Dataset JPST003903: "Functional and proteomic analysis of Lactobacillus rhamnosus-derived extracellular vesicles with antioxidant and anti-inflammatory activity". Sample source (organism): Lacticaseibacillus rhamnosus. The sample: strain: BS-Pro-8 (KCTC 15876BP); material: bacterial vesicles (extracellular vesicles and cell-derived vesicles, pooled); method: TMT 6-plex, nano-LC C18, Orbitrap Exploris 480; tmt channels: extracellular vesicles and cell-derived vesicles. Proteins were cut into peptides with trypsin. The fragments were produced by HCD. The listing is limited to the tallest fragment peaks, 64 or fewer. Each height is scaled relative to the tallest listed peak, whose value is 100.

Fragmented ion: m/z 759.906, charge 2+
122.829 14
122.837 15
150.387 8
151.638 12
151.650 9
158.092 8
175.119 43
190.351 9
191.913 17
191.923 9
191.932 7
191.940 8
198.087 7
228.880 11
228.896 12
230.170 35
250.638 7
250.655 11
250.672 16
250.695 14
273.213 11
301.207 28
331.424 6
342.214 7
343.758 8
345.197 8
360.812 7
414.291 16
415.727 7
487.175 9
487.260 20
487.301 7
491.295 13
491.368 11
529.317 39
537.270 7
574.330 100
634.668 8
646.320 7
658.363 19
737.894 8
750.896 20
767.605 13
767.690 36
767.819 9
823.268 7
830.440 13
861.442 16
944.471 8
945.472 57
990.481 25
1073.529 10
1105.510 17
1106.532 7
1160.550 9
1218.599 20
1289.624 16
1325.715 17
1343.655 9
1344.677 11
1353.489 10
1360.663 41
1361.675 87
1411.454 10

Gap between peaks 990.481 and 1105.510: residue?
The step is 115.029; aspartate (D) has residue mass 115.027 and matches it.

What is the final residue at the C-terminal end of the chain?
Arginine, written R.

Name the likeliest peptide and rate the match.
[TMT6plex]-ALDETADGASALR
P(correct): 0.99

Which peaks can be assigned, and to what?
- y1, 175.12
- y6, 574.33
- y9, 861.44
- y10, 990.48
- y11, 1105.51
- y12, 1218.60
- b1, 301.21
- b2, 414.29
- b3, 529.32
- b4, 658.36
- b6, 830.44
- b7, 945.47
- b9, 1073.53
- b12, 1344.68
- y1-NH3, 158.09
- y3-NH3, 342.21
- a1, 273.21
- precursor-H2O++, 750.90
- whole tag, 230.17

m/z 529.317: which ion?
Assignment for m/z 529.317: b3, i.e. the first 3 residues (ALD), charge 1+.

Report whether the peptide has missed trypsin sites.
No.

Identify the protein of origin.
Endonuclease MutS2 (mutS2, A0AB74IGG7), residues 46 to 58.